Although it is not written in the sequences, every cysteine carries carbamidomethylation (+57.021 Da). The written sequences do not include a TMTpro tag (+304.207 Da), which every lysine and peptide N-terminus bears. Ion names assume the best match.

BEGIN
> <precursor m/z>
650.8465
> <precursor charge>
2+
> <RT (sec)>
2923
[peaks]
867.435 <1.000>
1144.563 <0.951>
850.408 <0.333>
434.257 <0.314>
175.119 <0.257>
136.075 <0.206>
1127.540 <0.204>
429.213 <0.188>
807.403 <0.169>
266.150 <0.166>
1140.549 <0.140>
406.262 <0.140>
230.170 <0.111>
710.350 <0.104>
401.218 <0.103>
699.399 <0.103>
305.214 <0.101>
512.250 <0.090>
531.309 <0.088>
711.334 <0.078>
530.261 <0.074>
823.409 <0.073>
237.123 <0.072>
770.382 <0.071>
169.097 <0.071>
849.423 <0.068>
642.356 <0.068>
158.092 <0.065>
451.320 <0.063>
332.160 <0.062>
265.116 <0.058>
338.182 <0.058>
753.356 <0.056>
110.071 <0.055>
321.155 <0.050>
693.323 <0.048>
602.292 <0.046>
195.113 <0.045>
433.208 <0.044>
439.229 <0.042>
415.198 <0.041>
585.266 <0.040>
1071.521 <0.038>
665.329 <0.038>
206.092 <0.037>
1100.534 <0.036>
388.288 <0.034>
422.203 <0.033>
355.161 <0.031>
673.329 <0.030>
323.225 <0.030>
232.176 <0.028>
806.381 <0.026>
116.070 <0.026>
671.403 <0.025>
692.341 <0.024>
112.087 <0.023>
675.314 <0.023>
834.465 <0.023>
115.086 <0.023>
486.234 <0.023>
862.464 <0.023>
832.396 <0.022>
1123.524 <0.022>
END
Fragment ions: y1 +R at 175.119; y2 +Y at 338.182; y3 +T at 439.229; y4 +Y at 602.292; y5 +A at 673.329; y6 +P at 770.382; y7 +P at 867.435; b1 +E at 434.257; b2 +P at 531.309; b4 +PA at 699.399; b5 +Y at 862.464; y1-NH3 at 158.092; y2-NH3 at 321.155; y3-NH3 at 422.203; y4-NH3 at 585.266; y6-NH3 at 753.356; y7-H2O at 849.423; y7-NH3 at 850.408; a1 at 406.262; a4 at 671.403; a5 at 834.465; internal PA at 169.097; internal PP at 195.113; internal YT-CO at 237.123; internal YT at 265.116; internal PPA at 266.150; internal PAY at 332.160; internal PPAY at 429.213; internal PAYT at 433.208; internal PPAYT at 530.261; internal PPAYTY at 693.323; R-NH3 immonium at 112.087; Y immonium at 136.075; intact tag at 305.214
Best match: EPPAYTYR [high, 99%]
Calculated monoisotopic mass: 1299.6784 Da
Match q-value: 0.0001
Protein match: Prolyl 3-hydroxylase 3 (P3h3, Q8CG70)
Protein positions: 596-603
Precursor neutral mass: 1299.678 Da
Residues whose order the peaks leave open: none

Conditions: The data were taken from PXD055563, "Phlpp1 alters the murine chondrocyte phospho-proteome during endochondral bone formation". Biological source: Mus musculus. Sample conditions: material: chondrocytes; extract: total protein (unenriched); fraction: 07. Proteins were proteolysed with trypsin. Instrument | Orbitrap Fusion Lumos.